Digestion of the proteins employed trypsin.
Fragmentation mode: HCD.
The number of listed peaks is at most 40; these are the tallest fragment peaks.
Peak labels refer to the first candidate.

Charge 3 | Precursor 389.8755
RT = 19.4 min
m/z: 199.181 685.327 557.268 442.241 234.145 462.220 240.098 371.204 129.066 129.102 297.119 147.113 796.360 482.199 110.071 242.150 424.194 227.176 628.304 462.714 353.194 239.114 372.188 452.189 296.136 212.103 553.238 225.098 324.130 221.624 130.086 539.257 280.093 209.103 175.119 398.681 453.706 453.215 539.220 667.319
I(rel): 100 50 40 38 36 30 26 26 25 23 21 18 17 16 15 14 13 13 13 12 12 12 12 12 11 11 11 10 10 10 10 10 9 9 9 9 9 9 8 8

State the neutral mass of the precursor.
With 1.00728 as the proton mass, (m/z − 1.00728) × 3 = 1166.605 Da.

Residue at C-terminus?
K (lysine).

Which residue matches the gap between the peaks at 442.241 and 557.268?
gap=115.027; residue=aspartate (D); residue mass=115.027

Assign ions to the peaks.
H immonium = 110.071, int. GA = 129.066, y1-H2O = 129.102, y1-NH3 = 130.086, y1 = 147.113, a2 = 199.181, int. AH = 209.103, y4++ = 221.624, int. HS = 225.098, b2 = 227.176, y2 = 234.145, int. IQ = 242.150, int. AHS = 296.136, int. DAH = 324.130, y3-H2O = 353.194, y3 = 371.204, y8-NH3++ = 398.681, y4 = 442.241, y9-H2O++ = 462.220, y9-NH3++ = 462.714, y5-H2O = 539.257, y5 = 557.268, y6 = 628.304, y7-H2O = 667.319, y7 = 685.327, y8-NH3 = 796.360

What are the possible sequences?
LIQQGADAHSK
How sure: 99%
Also possible: none in contention